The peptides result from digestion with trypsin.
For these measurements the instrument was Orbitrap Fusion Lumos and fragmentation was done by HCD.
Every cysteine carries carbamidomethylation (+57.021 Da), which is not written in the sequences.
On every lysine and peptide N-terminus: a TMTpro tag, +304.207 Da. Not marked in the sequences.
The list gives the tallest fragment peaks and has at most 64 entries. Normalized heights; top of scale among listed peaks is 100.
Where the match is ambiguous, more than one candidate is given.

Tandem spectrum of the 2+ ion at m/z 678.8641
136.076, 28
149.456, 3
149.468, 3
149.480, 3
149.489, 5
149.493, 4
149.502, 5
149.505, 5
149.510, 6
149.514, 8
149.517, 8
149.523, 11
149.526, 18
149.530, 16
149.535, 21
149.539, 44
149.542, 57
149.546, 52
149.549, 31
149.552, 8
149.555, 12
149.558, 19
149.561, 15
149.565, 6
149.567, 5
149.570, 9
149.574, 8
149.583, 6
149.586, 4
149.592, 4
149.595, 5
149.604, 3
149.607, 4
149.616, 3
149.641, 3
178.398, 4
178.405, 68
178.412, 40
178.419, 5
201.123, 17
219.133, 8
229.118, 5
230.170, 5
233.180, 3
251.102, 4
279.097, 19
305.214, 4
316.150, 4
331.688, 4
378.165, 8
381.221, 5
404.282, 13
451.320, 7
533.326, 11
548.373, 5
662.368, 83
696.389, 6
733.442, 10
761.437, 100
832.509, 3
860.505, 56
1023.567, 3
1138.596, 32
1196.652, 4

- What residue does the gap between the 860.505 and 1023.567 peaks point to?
  The peaks are 163.062 apart, matching tyrosine (Y) with residue mass 163.063.

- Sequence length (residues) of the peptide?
  9 residues in total.

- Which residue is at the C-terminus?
  Serine, i.e. S.

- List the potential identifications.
  VEEVVYDLS (99%)

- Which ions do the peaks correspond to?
  136.076  immonium Y
201.123  y2-H2O
219.133  y2
305.214  cleaved tag
316.150  y3-H2O
378.165  internal VYD
404.282  b1
533.326  b2
662.368  b3
733.442  a4
761.437  b4
832.509  a5
860.505  b5
1023.567  b6
1138.596  b7

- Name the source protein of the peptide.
  Translin (TSN, Q15631), residues 205 to 213.